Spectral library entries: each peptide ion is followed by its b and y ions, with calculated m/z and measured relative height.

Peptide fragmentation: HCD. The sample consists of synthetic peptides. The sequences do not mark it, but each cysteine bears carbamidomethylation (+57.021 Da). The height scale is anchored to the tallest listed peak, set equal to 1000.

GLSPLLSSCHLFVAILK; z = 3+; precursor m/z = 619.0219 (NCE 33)
-----
pico 147.113 intens. 390 y(1),
pico 171.113 intens. 640 b(2),
pico 258.145 intens. 270 b(3),
pico 260.197 intens. 490 y(2),
pico 373.281 intens. 130 y(3),
pico 444.318 intens. 190 y(4),
pico 470.803 intens. 100 y(8)(2+),
pico 543.386 intens. 110 y(5),
pico 550.818 intens. 90 y(9)(2+),
pico 594.334 intens. 170 y(10)(2+),
pico 637.850 intens. 760 y(11)(2+),
pico 656.840 intens. 50 b(12)(2+),
pico 690.455 intens. 370 y(6),
pico 694.392 intens. 1000 y(12)(2+),
pico 750.934 intens. 570 y(13)(2+),
pico 799.460 intens. 460 y(14)(2+),
pico 803.539 intens. 220 y(7),
pico 842.976 intens. 190 y(15)(2+),
pico 940.598 intens. 160 y(8),
pico 1100.629 intens. 80 y(9),
pico 1187.661 intens. 90 y(10),
pico 1274.693 intens. 230 y(11),
pico 1312.672 intens. 70 b(12),
pico 1387.777 intens. 100 y(12)
-----

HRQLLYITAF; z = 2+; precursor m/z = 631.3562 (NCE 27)
-----
pico 166.086 intens. 450 y(1),
pico 237.123 intens. 300 y(2),
pico 324.701 intens. 150 b(5)(2+),
pico 338.171 intens. 150 y(3),
pico 406.232 intens. 800 b(6)(2+),
pico 462.774 intens. 750 b(7)(2+),
pico 513.298 intens. 1000 b(8)(2+),
pico 535.310 intens. 100 b(4),
pico 548.817 intens. 500 b(9)(2+),
pico 648.394 intens. 350 b(5),
pico 811.457 intens. 700 b(6),
pico 924.541 intens. 700 b(7),
pico 1025.589 intens. 200 b(8),
pico 1096.626 intens. 150 b(9)
-----

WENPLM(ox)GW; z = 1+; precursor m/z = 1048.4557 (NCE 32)
-----
pico 205.097 intens. 60 y(1),
pico 316.129 intens. 200 b(2),
pico 409.154 intens. 480 y(3),
pico 430.172 intens. 330 b(3),
pico 522.238 intens. 70 y(4),
pico 527.225 intens. 110 b(4),
pico 619.291 intens. 1000 y(5),
pico 640.309 intens. 120 b(5),
pico 733.334 intens. 100 y(6),
pico 787.344 intens. 80 b(6)
-----

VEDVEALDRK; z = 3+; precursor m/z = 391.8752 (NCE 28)
-----
pico 147.113 intens. 80 y(1),
pico 152.111 intens. 60 y(2)(2+),
pico 229.118 intens. 400 b(2),
pico 266.166 intens. 60 y(4)(2+),
pico 301.685 intens. 120 y(5)(2+),
pico 303.214 intens. 410 y(2),
pico 344.145 intens. 380 b(3),
pico 366.206 intens. 220 y(6)(2+),
pico 415.740 intens. 400 y(7)(2+),
pico 418.241 intens. 440 y(3),
pico 443.214 intens. 40 b(4),
pico 473.254 intens. 710 y(8)(2+),
pico 531.325 intens. 570 y(4),
pico 537.775 intens. 890 y(9)(2+),
pico 572.256 intens. 20 b(5),
pico 602.362 intens. 1000 y(5),
pico 643.293 intens. 20 b(6),
pico 731.405 intens. 890 y(6),
pico 830.473 intens. 120 y(7),
pico 945.500 intens. 30 y(8)
-----

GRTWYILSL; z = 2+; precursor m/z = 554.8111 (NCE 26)
-----
pico 132.102 intens. 180 y(1),
pico 219.134 intens. 750 y(2),
pico 332.218 intens. 100 y(3),
pico 332.664 intens. 30 b(5)(2+),
pico 389.206 intens. 100 b(6)(2+),
pico 445.748 intens. 80 b(7)(2+),
pico 489.264 intens. 80 b(8)(2+),
pico 501.257 intens. 30 b(4),
pico 664.320 intens. 240 b(5),
pico 777.404 intens. 800 b(6),
pico 890.488 intens. 1000 b(7),
pico 977.520 intens. 200 b(8)
-----

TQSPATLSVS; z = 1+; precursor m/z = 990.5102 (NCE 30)
-----
pico 230.114 intens. 688 b(2),
pico 317.146 intens. 675 b(3),
pico 485.235 intens. 725 b(5),
pico 586.283 intens. 312 b(6),
pico 674.372 intens. 1000 y(7),
pico 699.367 intens. 575 b(7),
pico 786.399 intens. 337 b(8)
-----

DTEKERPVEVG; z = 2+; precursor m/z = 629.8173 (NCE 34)
-----
pico 175.108 intens. 420 y(2),
pico 217.082 intens. 360 b(2),
pico 304.150 intens. 50 y(3),
pico 346.124 intens. 50 b(3),
pico 380.185 intens. 110 b(6)(2+),
pico 403.219 intens. 20 y(4),
pico 428.712 intens. 80 b(7)(2+),
pico 457.259 intens. 170 y(8)(2+),
pico 474.219 intens. 20 b(4),
pico 478.246 intens. 210 b(8)(2+),
pico 500.271 intens. 100 y(5),
pico 521.780 intens. 100 y(9)(2+),
pico 542.767 intens. 1000 b(9)(2+),
pico 572.304 intens. 250 y(10)(2+),
pico 592.301 intens. 280 b(10)(2+),
pico 603.262 intens. 90 b(5),
pico 656.373 intens. 290 y(6),
pico 759.363 intens. 160 b(6),
pico 785.415 intens. 600 y(7),
pico 856.416 intens. 20 b(7),
pico 913.510 intens. 510 y(8),
pico 955.484 intens. 120 b(8),
pico 1042.553 intens. 280 y(9),
pico 1084.527 intens. 340 b(9)
-----